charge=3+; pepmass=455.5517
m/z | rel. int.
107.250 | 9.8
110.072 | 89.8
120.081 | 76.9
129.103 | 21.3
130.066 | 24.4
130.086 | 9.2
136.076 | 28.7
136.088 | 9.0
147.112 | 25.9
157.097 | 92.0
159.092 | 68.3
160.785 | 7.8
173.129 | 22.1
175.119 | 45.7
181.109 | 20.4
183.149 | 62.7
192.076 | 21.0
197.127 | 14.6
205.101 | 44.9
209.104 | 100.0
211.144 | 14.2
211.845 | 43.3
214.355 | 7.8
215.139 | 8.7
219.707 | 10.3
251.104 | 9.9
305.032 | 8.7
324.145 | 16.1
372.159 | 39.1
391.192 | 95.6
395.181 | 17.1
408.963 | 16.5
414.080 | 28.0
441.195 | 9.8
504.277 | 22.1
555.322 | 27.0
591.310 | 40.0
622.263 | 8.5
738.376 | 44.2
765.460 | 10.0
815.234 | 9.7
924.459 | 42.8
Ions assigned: 175.119: y1, 391.192: y3, 504.277: y4, 591.310: y5, 738.376: y6, 924.459: y7, 441.195: b4, 205.101: a2, 181.109: int. AH-CO, 209.104: int. AH, 324.145: int. HW, 395.181: int. AHW, 110.072: imm(H), 120.081: imm(F), 159.092: imm(W)
First choice: TMAHWFSISER
Confidence in the match: 0.99
Precursor error: -0.8 ppm
Explained intensity: 55%
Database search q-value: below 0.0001
From protein: Glycerol-3-phosphate transporter (glpT, P37948)
Residues: 144-154
Organism: Bacillus subtilis
Neutral mass: 1363.633 Da
Order not fixed by the main ion series: T1-H4, S9-E10

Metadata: The sample is from Bacillus subtilis subsp. subtilis str. 168. The sample: strain: 168. The proteins underwent trypsin digestion. Instrument used: Q Exactive.